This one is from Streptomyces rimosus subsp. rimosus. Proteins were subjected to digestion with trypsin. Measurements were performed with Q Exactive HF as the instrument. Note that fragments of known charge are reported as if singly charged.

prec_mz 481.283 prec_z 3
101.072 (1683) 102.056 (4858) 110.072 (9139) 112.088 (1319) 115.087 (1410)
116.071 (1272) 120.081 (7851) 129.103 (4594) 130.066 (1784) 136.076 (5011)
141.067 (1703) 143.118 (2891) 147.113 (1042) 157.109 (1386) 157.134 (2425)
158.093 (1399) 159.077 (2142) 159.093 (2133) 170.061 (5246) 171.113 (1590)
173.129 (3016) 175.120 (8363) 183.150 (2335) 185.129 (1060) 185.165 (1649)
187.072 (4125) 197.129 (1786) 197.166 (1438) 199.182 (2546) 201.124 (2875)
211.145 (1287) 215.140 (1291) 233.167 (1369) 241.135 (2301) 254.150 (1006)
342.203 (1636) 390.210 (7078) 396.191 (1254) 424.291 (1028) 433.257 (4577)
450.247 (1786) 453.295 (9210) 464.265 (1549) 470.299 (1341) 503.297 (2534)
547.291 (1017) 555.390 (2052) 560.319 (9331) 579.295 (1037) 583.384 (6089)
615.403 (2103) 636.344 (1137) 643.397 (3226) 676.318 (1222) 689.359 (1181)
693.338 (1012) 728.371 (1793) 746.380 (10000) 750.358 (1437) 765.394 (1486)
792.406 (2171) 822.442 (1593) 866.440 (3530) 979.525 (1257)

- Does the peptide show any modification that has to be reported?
  Negative.

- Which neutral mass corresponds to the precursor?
  1440.827 Da, where the mass equals 3 times (m/z − 1.00728).

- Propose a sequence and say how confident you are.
  KILDLIGEGLTNR (confident)

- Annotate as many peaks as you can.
  102.056 (immonium E), 112.088 (immonium R-NH3), 157.109 (y1-H2O), 158.093 (y1-NH3), 175.120 (y1), 342.203 (ILD internal), 390.210 (y3), 433.257 (b8-NH3^2), 470.299 (b4), 503.297 (y4), 555.390 (a5), 560.319 (y5), 583.384 (b5), 689.359 (y6), 728.371 (y7-H2O), 746.380 (y7)

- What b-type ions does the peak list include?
  b4 and b5.